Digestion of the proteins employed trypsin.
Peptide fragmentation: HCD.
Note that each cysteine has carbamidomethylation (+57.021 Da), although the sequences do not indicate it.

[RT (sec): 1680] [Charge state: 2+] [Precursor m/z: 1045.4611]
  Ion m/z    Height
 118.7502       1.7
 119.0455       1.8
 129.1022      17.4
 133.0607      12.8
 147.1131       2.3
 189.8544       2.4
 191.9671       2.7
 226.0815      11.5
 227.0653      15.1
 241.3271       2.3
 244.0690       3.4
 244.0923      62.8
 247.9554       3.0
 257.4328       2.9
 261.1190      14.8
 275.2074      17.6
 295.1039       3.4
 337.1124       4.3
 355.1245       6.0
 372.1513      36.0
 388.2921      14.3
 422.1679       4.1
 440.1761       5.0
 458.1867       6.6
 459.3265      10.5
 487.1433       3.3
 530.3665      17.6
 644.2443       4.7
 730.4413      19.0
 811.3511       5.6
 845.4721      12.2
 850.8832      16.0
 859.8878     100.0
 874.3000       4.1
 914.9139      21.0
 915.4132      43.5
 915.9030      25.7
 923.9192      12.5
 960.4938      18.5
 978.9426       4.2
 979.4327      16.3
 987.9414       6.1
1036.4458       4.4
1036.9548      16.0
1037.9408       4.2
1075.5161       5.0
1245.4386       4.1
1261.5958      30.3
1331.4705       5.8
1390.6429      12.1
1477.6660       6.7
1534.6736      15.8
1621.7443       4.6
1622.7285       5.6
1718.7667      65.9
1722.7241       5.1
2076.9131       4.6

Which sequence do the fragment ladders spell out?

The precursor at m/z 1045.4611 with charge 2+ has a neutral mass of 2088.908 Da.

y ions in order from the C-terminus, measured from water plus a proton (19.018):
y1 147.1131: +128.0953 = K
y2 275.2074: +128.0943 = K
y3 388.2921: +113.0847 = L/I
y4 459.3265: +71.0344 = A
y5 530.3665: +71.0400 = A
y7 730.4413: +200.0748 = a mass that would fit A + E
y8 845.4721: +115.0308 = D
y9 960.4938: +115.0217 = D
y10 1075.5161: +115.0223 = D
y ion 1261.5958: +186.0797 = a mass that would fit W, or A + D, or E + G
y ion 1390.6429: +129.0471 = E
y ion 1477.6660: +87.0231 = S
y ion 1534.6736: +57.0076 = G
y ion 1718.7667: +184.0931 = a mass that would fit P + S
Difference between MH+ and the last y ion: 371.15 = residues not identified by this step

b series, N-terminal residue first, counted from a proton (1.007):
b2 244.0923: +243.0850 = a mass that would fit D + Q, or E + N, or G + W
b3 372.1513: +128.0590 = Q
b ion 1245.4386: +873.2873 = residues not identified by this step

That gives <gap 243.0850>Q<gap 184.0931>GSE<gap 186.0797>DDD<gap 200.0748>AALKK; these steps do not settle the rest. I and L are not distinguished.

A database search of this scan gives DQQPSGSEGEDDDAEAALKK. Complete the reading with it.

DQ weighs 243.086, for the gap of 243.0850.
PS weighs 184.085, for the gap of 184.0931.
GE weighs 186.064, for the gap of 186.0797.
AE weighs 200.080, for the gap of 200.0748.
The peptide's calculated mass is 2088.908 Da.

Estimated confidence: very high, 99%
Ions assigned: 147.1131 -> y1, 275.2074 -> y2, 388.2921 -> y3, 459.3265 -> y4, 530.3665 -> y5, 730.4413 -> y7, 845.4721 -> y8, 960.4938 -> y9, 1075.5161 -> y10, 1261.5958 -> y12, 1390.6429 -> y13, 1477.6660 -> y14, 1534.6736 -> y15, 1621.7443 -> y16, 811.3511 -> y16^2, 1718.7667 -> y17, 859.8878 -> y17^2, 923.9192 -> y18^2, 987.9414 -> y19^2, 244.0923 -> b2, 372.1513 -> b3, 1245.4386 -> b12, 129.1022 -> y1-H2O, 850.8832 -> y17-H2O^2, 914.9139 -> y18-H2O^2, 915.4132 -> y18-NH3^2, 978.9426 -> y19-H2O^2, 979.4327 -> y19-NH3^2, 226.0815 -> b2-H2O, 227.0653 -> b2-NH3, 355.1245 -> b3-NH3, 1036.4458 -> prec-H2O^2, 1036.9548 -> prec-NH3^2, 458.1867 -> int. PSGSE